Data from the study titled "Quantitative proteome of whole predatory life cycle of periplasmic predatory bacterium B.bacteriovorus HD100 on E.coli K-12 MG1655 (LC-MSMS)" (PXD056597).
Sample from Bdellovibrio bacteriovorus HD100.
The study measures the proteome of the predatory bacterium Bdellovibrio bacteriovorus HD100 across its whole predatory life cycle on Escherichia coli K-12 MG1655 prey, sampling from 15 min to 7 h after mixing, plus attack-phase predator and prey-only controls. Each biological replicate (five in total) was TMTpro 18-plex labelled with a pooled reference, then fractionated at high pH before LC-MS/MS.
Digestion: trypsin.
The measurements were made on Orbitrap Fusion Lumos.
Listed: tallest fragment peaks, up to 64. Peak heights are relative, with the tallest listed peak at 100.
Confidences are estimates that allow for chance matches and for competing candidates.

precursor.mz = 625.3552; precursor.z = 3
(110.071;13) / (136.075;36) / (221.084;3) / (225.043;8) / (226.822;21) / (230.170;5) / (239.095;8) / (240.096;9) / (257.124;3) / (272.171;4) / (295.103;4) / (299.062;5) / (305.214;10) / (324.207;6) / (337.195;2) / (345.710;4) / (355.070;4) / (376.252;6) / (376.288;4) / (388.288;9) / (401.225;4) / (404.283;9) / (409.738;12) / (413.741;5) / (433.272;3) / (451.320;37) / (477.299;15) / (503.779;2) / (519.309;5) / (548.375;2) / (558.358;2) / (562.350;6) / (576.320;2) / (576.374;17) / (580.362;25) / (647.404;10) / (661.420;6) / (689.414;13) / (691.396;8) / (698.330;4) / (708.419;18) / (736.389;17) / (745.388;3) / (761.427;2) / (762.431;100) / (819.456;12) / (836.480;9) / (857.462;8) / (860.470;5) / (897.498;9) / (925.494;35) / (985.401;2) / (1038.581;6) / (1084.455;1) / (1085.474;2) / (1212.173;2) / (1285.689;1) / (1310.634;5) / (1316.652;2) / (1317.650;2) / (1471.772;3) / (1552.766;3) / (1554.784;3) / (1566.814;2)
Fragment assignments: 451.320 = y1 | 580.362 = y2 | 708.419 = y3 | 836.480 = y4 | 376.252 = b1 | 477.299 = b2 | 576.374 = b3 | 647.404 = b4 | 762.431 = b5 | 925.494 = b6 | 1038.581 = b7 | 562.350 = y2-H2O | 691.396 = y3-NH3 | 345.710 = y3-H2O(2+) | 819.456 = y4-NH3 | 409.738 = y4-H2O(2+) | 558.358 = b3-H2O | 548.375 = a3 | 897.498 = a6 | 257.124 = internal QQ | 136.075 = Imm-Y | 305.214 = whole tag
Peptide: [+304.2071]-ATVADYIQQEK[+304.2071] (0.99)
Modified residues: a TMTpro tag on the N-terminus and a TMTpro tag on K11; Formula: C71[13C]14H138N16[15N]4O26; Mass error: -0.2 ppm; Explained intensity: 64%; Bond coverage: 10 of 10; Organism: Bdellovibrio bacteriovorus; Neutral mass: 1873.044 Da; Order not fixed by the main ion series: none